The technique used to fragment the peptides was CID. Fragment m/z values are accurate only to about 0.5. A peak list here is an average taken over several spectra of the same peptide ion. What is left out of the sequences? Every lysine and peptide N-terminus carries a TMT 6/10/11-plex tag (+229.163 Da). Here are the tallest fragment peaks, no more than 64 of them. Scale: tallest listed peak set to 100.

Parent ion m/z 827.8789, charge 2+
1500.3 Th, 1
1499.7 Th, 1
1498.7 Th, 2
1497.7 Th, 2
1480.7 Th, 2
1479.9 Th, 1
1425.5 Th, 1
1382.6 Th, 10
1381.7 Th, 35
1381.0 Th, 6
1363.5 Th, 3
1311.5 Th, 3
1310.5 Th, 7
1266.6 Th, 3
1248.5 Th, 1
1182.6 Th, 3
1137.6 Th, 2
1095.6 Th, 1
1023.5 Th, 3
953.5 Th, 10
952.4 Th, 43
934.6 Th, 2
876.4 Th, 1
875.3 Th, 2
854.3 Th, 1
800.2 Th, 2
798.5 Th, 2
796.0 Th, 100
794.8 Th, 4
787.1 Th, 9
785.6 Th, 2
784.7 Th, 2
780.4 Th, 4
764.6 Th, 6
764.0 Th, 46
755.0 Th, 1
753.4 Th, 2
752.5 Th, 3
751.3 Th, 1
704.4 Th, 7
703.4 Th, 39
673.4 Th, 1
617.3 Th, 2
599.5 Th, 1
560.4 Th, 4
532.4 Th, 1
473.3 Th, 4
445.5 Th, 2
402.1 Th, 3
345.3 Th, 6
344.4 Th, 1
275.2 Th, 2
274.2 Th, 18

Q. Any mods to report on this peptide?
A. No, there is none to report.

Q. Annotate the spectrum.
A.
mz,ion
274.2,y(2) +VR
703.4,y(7)
1182.6,y(12)
1310.5,y(14) +GA
345.3,b(1) +D
402.1,b(2) +G
473.3,b(3) +A
560.4,b(4) +S
780.4,b(6) +GY
952.4,b(8) +GD
1023.5,b(9) +A
1266.6,b(12) +GGE
1381.7,b(13) +D
1480.7,b(14) +V
934.6,b(8)-H2O
1363.5,b(13)-H2O
752.5,a(6)
704.4,y(7) 13C
953.5,b(8) 13C
1311.5,y(14) 13C
1382.6,b(13) 13C

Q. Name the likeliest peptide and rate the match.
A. DGASGYGDAGGEDVR
Match probability: 99%
Other candidates: -